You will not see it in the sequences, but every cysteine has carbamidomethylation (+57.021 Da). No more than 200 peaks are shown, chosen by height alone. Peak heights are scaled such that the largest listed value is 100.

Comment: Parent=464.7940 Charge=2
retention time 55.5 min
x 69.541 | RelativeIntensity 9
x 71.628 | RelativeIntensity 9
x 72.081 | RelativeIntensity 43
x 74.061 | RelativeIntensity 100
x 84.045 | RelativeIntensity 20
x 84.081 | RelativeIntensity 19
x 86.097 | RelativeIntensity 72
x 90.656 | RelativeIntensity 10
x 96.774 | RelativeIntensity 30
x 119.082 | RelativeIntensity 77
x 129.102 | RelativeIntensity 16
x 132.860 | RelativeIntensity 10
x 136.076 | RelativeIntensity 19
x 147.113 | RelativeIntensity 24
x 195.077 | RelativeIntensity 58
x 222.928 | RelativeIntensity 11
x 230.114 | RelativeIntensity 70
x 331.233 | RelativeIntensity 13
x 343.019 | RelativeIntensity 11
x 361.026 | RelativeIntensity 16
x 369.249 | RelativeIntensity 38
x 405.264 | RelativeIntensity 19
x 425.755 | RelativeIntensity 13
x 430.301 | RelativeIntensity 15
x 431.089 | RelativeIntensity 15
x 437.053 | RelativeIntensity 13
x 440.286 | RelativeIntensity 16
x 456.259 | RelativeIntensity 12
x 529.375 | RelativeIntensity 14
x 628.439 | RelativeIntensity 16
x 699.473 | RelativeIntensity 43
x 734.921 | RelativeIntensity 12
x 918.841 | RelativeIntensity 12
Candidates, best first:
1. TQAVVVAIK [firm, 99%]
Modifications: none | Formula: C42H77N11O12 | Calculated mass: 927.5753 Da | Matched intensity: 57% | Bond coverage: 6 of 8 | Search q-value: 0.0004 | From protein: Transcriptional regulatory protein DegU (degU, P13800) | Position in protein: 214-222 | Measured neutral mass: 927.573 Da
Peak assignments: 74.061 = a1; 86.097 = imm L/I; 230.114 = b2; 699.473 = y7; 72.081 = imm V; 369.249 = int(AVVV); 147.113 = y1; 84.045 = imm Q-17; 84.081 = imm K-17; 129.102 = y1-18; 628.439 = y6; 430.301 = y4; 529.375 = y5; 331.233 = y3

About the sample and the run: Species listed for the study: Escherichia coli and Bacillus subtilis subsp. subtilis 6051-HGW. Experimental condition: strain: ATCC 6051; material: cells; medium: Bacillus minimal medium with glucose; treatment: glucose-2-13C labeling; dose: 0% 13C2 glucose (natural abundance). Enzyme: trypsin. Instrument: Q Exactive Plus; fragmentation: HCD.